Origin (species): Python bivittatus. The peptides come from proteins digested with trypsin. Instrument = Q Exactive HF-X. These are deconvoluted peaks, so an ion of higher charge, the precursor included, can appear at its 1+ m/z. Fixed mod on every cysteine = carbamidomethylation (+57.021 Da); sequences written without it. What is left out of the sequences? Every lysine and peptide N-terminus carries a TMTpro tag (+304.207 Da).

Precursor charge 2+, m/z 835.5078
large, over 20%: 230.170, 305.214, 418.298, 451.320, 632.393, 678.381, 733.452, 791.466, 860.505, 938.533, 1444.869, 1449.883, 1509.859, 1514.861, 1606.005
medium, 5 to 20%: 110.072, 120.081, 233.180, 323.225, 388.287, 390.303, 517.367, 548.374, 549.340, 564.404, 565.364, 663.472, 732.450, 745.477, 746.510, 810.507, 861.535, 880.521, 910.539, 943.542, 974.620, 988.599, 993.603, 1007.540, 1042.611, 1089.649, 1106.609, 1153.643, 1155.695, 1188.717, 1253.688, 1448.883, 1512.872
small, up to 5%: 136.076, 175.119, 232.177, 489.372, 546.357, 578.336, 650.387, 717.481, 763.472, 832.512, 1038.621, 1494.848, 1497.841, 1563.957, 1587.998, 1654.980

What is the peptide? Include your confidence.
{"LVDLDM(ox)VIK": "almost certain, 99%"}

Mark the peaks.
m/z 451.320: y1
m/z 418.298: b1
m/z 632.393: b3
m/z 305.214: whole tag
m/z 860.505: b5
m/z 390.303: a1
m/z 564.404: y2
m/z 746.510: y4-CH4SO
m/z 1042.611: b7-CH4SO
m/z 517.367: b2
m/z 943.542: b6-CH4SO
m/z 974.620: y6-CH4SO
m/z 1155.695: b8-CH4SO
m/z 663.472: y3
m/z 1188.717: y8-CH4SO
m/z 745.477: b4
m/z 1106.609: b7
m/z 1007.540: b6
m/z 1089.649: y7-CH4SO
m/z 810.507: y4
m/z 861.535: y5-CH4SO
m/z 1153.643: y7
m/z 1038.621: y6
m/z 832.512: a5
m/z 717.481: a4
m/z 489.372: a2

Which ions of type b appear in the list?
b1, b2, b3, b4, b5, b6 and b7.

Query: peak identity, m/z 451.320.
At m/z 451.320 the ion is y1, which denotes the last residue (K), charge 1+.

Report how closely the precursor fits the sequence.
The deviation from the calculated m/z of 835.5063 is +1.7 ppm.